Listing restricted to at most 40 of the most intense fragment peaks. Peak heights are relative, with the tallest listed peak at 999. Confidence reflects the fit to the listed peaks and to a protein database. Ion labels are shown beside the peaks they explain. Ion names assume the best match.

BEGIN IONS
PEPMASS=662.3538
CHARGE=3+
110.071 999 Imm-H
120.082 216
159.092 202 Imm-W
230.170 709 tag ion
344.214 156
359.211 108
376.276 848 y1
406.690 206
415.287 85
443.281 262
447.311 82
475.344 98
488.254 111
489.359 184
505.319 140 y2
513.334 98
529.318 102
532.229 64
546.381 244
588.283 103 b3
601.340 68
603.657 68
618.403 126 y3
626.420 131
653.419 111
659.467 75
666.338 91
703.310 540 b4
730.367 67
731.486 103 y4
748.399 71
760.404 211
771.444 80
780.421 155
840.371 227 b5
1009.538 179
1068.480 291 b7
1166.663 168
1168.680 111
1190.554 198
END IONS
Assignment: (tmt)-DQDDHIDWLLEK(tmt)
Conf.: 99%
Modifications: a TMT 6/10/11-plex tag on the N-terminus and a TMT 6/10/11-plex tag on K12
Elemental formula: C83[13C]8H139N19[15N]2O28
Precursor error: +4.4 ppm
Explained intensity: 53%

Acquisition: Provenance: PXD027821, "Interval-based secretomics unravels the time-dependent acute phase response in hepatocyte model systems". Origin (species): Homo sapiens. Sample details: material: secretome (cell culture supernatant). The digestion used trypsin. Instrument | Q Exactive.